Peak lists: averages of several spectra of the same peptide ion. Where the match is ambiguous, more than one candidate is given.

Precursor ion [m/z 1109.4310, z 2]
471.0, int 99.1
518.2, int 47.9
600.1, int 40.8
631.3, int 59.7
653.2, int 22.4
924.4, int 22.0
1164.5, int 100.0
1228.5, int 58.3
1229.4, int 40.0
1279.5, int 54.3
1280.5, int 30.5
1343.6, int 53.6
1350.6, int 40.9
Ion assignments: y10 (1228.5), y11 (1343.6), b4-18 (471.0), b5-18 (600.1), y10 M+1 (1229.4)
Ranked matches: {"EEDDEADADGANYQLEM[Oxidation]MR": "very weak", "EEDDEADADGANYQLEMM[Oxidation]R": "very weak"}

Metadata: Source organism: Zea mays. The method of fragmentation was HCD. Expect fragment mass errors of up to 0.5 m/z.